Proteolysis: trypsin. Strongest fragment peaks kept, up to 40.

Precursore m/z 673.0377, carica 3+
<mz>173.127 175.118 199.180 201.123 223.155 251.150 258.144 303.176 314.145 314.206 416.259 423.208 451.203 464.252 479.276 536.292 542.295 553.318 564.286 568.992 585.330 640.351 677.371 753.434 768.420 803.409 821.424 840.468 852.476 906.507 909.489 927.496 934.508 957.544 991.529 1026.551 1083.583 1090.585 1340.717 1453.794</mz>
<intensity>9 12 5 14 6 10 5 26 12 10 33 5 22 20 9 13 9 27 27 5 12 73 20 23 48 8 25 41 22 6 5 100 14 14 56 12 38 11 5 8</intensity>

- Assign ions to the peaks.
  int LS-28 173.127, y1 175.118, int LS 201.123, int HL-28 223.155, int HL 251.150, int LSG 258.144, y3 303.176, b3 314.145, int LLS 314.206, y4 416.259, a4 423.208, b4 451.203, y9^2 464.252, y5-17 536.292, y11^2 542.295, y5 553.318, b5 564.286, y6 640.351, b6 677.371, y7 753.434, b8-18 803.409, b8 821.424, y8 840.468, y17^2 852.476, a9 906.507, y9-18 909.489, y9 927.496, b9 934.508, b10 991.529, y11 1083.583, b11 1090.585, y14 1340.717, y15 1453.794

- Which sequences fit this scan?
  NAQHLLSGLGVSSLSHIAGR (99%)